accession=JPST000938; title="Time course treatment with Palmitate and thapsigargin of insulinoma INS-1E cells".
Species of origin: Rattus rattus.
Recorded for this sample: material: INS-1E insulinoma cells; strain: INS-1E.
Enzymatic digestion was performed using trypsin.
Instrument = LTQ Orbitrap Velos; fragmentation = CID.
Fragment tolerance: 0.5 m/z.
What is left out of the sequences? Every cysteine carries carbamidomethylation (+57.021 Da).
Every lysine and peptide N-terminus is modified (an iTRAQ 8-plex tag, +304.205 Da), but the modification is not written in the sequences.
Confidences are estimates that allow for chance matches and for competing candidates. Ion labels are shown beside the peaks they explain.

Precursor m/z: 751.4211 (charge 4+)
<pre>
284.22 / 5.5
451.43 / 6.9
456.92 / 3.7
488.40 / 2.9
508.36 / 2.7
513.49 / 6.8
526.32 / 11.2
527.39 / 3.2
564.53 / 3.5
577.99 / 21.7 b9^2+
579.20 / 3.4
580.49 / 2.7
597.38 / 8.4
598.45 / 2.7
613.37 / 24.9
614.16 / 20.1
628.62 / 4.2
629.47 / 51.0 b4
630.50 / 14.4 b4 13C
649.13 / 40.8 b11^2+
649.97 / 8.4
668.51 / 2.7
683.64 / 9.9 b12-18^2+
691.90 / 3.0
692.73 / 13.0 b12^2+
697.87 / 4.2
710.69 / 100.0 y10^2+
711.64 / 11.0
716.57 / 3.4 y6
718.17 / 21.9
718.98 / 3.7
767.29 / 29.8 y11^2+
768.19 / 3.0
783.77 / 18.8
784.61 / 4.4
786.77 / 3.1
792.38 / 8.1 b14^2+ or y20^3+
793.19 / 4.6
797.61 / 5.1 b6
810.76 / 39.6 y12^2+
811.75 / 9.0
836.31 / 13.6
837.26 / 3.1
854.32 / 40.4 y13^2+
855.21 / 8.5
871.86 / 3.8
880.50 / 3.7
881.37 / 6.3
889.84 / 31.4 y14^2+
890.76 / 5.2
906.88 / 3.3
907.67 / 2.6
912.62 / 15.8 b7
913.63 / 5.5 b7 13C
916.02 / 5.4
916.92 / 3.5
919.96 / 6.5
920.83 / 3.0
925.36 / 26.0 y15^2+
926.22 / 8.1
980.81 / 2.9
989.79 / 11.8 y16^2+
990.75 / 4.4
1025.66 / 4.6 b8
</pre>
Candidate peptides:
- GGPIPADLEAASSLPSSKEVAELR - 99%
Mods: only the fixed ones; Calculated monoisotopic mass: 3001.6545 Da; Explained intensity: 62%; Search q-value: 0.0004; From protein: Mitotic arrest deficient 1 like 1 (Mad1l1, A0A8I6A596); Residues: 630-653; Neutral mass: 3001.655 Da